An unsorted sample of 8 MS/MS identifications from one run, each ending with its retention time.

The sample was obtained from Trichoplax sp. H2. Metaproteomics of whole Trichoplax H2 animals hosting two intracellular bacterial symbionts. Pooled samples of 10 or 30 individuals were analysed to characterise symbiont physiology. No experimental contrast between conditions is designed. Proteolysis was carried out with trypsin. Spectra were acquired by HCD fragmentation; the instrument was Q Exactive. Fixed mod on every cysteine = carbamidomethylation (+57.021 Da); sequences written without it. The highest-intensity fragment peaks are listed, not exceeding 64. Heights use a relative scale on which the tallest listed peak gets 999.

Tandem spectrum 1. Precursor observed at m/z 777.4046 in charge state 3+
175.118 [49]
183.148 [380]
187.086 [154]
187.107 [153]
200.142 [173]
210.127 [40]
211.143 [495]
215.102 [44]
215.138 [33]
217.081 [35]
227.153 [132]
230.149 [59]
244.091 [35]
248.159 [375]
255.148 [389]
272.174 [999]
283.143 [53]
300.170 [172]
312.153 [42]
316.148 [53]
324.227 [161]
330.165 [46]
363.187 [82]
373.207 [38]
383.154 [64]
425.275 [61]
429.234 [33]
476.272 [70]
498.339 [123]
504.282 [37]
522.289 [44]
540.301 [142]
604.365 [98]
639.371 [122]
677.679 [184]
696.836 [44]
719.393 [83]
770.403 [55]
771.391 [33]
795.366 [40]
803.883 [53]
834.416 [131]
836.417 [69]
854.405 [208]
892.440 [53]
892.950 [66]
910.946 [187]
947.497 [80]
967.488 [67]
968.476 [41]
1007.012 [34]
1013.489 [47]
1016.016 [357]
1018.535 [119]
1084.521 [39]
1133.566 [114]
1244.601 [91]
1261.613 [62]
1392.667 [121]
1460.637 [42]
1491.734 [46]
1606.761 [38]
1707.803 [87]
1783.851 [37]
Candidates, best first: {"WIPLITDVMQDAIDDKLDTK": "99%"}
Peak assignments: 272.174 a2; 211.143 internal-IP; 183.148 internal-IP-CO; 248.159 y2; 1016.016 y18²⁺; 854.405 y15²⁺; 910.946 y16²⁺; 677.679 y18³⁺; 300.170 b2; 324.227 internal-IPL; 187.107 internal-DV-CO; 540.301 internal-PLITD; 834.416 y7; 639.371 internal-PLITDV; 1392.667 y12; 1018.535 y9; 1133.566 y10; 604.365 y5; 1244.601 y11-NH3; 1707.803 y15; 719.393 y6; 363.187 y3; 947.497 y8; 476.272 y4; 967.488 y17²⁺; 1261.613 y11; 425.275 internal-PLIT; 230.149 y2-H2O; 316.148 internal-TDV; 803.883 y14²⁺; 1491.734 y13; 330.165 internal-ITD; 696.836 y12²⁺; 215.102 internal-DV; 312.153 internal-ITD-H2O; 795.366 y14-NH3²⁺; 1606.761 y14; 217.081 internal-TD; 244.091 internal-QD; 1007.012 y18-H2O²⁺; 429.234 internal-ITDV; 215.138 internal-IT; 771.391 precursor-H2O³⁺
RT: 417.6 min

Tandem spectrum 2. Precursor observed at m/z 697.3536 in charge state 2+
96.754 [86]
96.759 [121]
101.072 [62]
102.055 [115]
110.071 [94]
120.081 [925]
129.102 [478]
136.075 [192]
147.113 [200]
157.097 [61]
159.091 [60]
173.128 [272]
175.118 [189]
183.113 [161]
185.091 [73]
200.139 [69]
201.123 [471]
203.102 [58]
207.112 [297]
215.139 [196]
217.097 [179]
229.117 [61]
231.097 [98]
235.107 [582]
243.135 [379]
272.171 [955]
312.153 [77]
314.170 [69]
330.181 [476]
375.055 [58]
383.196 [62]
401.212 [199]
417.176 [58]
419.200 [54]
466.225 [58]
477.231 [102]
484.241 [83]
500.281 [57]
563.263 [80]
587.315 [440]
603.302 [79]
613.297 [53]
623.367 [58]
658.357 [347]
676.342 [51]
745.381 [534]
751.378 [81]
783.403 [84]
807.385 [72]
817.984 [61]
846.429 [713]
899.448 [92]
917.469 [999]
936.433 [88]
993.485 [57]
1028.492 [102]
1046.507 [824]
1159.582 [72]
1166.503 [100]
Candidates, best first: {"FSIEATSASVEPR": "99%"}
Peak assignments: 917.469 y9; 272.171 y2; 120.081 Imm-F; 1046.507 y10; 846.429 y8; 235.107 b2; 745.381 y7; 330.181 b3-H2O; 201.123 internal-SI; 587.315 y5; 243.135 internal-IE; 207.112 a2; 173.128 internal-SI-CO; 401.212 y3; 215.139 internal-IE-CO; 175.118 y1; 217.097 b2-H2O; 183.113 internal-SI-H2O; 102.055 Imm-E; 477.231 b4; 1028.492 y10-H2O; 899.448 y9-H2O; 807.385 b8; 1159.582 y11; 314.170 internal-IEA; 229.117 internal-VE; 500.281 y4; 993.485 b10
RT: 161.5 min

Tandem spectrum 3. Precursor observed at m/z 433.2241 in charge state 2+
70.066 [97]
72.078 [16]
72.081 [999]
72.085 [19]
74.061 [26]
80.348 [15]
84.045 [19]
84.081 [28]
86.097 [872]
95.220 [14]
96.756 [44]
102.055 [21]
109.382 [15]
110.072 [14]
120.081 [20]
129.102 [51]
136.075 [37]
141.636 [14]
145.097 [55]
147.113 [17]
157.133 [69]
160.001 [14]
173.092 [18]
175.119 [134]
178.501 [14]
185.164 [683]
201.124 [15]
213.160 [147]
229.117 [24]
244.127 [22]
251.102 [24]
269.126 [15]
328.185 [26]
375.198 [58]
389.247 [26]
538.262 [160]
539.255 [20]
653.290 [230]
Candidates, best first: {"VLDYAER": "85%"}
Peak assignments: 72.081 Imm-V; 86.097 Imm-L/I; 185.164 a2; 653.290 y5; 538.262 y4; 213.160 b2; 175.119 y1; 375.198 y3; 136.075 Imm-Y; 328.185 b3; 229.117 internal-LD; 102.055 Imm-E; 84.045 Imm-E-H2O; 201.124 internal-LD-CO
RT: 69.8 min

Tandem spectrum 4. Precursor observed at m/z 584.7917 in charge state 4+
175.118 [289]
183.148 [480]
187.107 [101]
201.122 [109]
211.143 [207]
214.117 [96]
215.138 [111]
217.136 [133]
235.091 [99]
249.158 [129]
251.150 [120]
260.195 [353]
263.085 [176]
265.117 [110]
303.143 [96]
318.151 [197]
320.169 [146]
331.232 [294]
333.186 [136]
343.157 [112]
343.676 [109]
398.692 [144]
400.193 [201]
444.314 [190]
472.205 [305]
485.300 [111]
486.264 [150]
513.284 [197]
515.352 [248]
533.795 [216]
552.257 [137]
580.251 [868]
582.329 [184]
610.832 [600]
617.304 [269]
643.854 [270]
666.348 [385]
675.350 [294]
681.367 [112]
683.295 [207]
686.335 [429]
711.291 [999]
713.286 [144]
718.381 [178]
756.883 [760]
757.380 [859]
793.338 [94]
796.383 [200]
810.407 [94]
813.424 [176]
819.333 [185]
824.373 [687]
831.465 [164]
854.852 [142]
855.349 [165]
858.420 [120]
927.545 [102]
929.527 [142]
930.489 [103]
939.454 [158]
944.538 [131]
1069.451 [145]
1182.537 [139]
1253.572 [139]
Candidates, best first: {"YRMEMLYEGPHDDALALAIK": "99%"}
Peak assignments: 711.291 b5; 580.251 b4; 757.380 y14²⁺ isotope; 756.883 y14²⁺; 824.373 b6; 610.832 y12²⁺; 666.348 y13-H2O²⁺; 260.195 y2; 675.350 y13²⁺; 331.232 y3; 515.352 y5; 533.795 y10²⁺; 683.295 a5; 796.383 a6; 444.314 y4; 819.333 b13²⁺; 813.424 y15²⁺; 855.349 b14²⁺ isotope; 320.169 b2; 929.527 y9; 854.852 b14²⁺; 552.257 a4; 303.143 b2-NH3
Probable second peptide in the scan: SKNVGMPIMMMLHSDGSGDATATICHR, charge 5, m/z 584.27; its peaks: 175.118 y1; 472.205 y3; 486.264 b5; 617.304 b6; 686.335 y5; 858.420 y7
RT: 407.0 min

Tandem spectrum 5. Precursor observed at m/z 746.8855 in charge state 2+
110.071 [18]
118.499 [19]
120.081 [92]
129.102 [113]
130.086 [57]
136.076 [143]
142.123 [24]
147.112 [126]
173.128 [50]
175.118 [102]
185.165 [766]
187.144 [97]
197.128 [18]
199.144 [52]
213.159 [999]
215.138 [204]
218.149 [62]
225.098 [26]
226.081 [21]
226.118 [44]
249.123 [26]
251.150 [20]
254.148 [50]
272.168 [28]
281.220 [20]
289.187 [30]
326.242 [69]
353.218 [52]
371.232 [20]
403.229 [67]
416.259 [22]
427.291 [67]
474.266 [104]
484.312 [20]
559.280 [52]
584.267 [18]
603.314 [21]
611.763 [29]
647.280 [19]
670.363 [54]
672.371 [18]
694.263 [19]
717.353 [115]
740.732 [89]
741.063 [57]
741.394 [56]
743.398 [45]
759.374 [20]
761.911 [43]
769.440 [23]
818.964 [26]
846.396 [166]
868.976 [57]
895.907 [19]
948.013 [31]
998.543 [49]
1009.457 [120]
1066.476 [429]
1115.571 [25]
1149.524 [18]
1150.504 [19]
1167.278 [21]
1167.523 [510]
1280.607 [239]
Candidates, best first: {"IVITGYENEANAAK": "99%"}
Peak assignments: 213.159 b2; 185.165 a2; 1167.523 y11; 1066.476 y10; 1280.607 y12; 215.138 internal-IT; 846.396 y8; 136.076 Imm-Y; 147.112 y1; 1009.457 y9; 717.353 y7; 129.102 y1-H2O; 474.266 y5; 187.144 internal-IT-CO; 326.242 b3; 427.291 b4; 403.229 y4; 218.149 y2; 130.086 y1-NH3; 289.187 y3; 603.314 y6; 484.312 b5; 1150.504 y11-NH3; 1149.524 y11-H2O; 584.267 y11²⁺; 197.128 internal-IT-H2O
Probable second peptide in the scan: YNTDGSIAIASEPR, charge 2, m/z 747.36; its peaks: 175.118 y1; 559.280 y5; 672.371 y6; 743.398 y7; 1115.571 y11
RT: 131.5 min

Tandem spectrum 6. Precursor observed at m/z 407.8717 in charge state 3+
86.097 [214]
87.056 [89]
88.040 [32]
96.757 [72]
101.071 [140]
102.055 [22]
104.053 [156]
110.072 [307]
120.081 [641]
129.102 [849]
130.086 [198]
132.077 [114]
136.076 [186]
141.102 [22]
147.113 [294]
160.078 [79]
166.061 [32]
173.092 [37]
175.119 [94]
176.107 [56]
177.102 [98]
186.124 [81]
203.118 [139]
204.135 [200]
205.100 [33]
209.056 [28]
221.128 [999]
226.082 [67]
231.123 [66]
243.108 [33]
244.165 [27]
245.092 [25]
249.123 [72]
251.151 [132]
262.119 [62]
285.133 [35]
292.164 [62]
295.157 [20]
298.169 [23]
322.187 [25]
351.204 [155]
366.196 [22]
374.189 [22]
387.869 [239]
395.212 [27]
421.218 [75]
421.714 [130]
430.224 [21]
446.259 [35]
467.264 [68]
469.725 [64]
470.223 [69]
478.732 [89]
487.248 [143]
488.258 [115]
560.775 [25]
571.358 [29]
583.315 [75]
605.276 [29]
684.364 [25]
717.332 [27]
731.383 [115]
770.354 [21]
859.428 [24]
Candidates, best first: {"TFNQDKHFGK": "99%"}
Peak assignments: 221.128 a2; 129.102 y1-H2O; 120.081 Imm-F; 110.072 Imm-H; 147.113 y1; 204.135 y2; 130.086 y1-NH3; 351.204 y3; 487.248 y8²⁺; 101.071 Imm-Q; 421.714 y7-NH3²⁺; 731.383 y6; 488.258 y4; 87.056 Imm-N; 478.732 y8-NH3²⁺; 186.124 y2-H2O; 421.218 y7-H2O²⁺; 249.123 b2; 262.119 internal-FN; 176.107 y3²⁺; 285.133 internal-HF; 243.108 internal-NQ; 88.040 Imm-D; 717.332 b6-NH3; 560.775 y9²⁺; 859.428 y7; 374.189 y9³⁺; 366.196 y6²⁺; 430.224 y7²⁺
RT: 41.3 min

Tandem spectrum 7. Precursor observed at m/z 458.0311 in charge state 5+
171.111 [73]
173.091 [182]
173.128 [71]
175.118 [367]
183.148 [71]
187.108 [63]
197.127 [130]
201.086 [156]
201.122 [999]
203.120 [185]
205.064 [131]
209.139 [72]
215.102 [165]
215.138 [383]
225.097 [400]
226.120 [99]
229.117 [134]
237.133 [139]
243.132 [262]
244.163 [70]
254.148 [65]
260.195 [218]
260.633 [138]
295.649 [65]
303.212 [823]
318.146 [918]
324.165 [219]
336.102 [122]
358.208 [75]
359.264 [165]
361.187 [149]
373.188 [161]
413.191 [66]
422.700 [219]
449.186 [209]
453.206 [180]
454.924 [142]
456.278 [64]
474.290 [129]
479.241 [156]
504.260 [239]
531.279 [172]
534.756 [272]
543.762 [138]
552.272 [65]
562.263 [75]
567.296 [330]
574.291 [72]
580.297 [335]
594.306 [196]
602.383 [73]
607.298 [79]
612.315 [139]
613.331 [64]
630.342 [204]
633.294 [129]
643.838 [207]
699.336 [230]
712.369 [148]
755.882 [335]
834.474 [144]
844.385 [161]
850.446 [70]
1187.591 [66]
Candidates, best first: {"LGM(ox)MVDISHVHTDTMKDVLK": "90%", "LGMM(ox)VDISHVHTDTMKDVLK": "10%"}
Too few site-determining ions to place the modification firmly.
Peak assignments (top candidate): 318.146 b3; 580.297 y15³⁺; 755.882 y13²⁺; 504.260 y13³⁺; 324.165 internal-SHV; 260.195 y2; 449.186 b4; 643.838 y11²⁺; 594.306 y10²⁺; 453.206 internal-DISH; 359.264 y3; 361.187 internal-TMK; 712.369 y12²⁺; 834.474 y7; 474.290 y4; 336.102 internal-GM(ox)M; 358.208 y6-H2O²⁺; 171.111 b2; 602.383 y5; 1187.591 y10; 254.148 b3-CH4SO; 456.278 y4-H2O
RT: 398.1 min

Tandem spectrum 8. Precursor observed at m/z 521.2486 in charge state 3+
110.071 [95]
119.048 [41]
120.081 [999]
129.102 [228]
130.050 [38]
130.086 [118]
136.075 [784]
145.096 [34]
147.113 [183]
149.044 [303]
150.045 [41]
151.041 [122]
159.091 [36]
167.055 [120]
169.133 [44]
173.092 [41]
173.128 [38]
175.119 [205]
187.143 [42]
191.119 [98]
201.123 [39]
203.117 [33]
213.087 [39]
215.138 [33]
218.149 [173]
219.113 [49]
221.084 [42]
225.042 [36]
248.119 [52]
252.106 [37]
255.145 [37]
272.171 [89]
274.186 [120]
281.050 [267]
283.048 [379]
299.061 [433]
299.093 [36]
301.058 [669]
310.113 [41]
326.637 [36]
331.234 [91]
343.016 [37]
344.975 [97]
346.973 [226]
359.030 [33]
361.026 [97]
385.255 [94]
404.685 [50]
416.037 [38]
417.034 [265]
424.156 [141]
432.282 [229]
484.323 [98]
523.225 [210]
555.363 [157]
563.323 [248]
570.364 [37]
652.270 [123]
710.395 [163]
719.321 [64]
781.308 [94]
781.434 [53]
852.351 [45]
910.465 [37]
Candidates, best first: {"DGHNVEEAFMTLAK": "99%"}
Peak assignments: 120.081 Imm-F; 563.323 y5; 432.282 y4; 129.102 y1-H2O; 523.225 b5; 147.113 y1; 218.149 y2; 710.395 y6; 424.156 b4; 652.270 b6; 130.086 y1-NH3; 110.071 Imm-H; 781.308 b7; 331.234 y3; 781.434 y7; 852.351 b8; 310.113 b3; 201.123 y2-NH3; 910.465 y8; 326.637 b6²⁺
RT: 212.6 min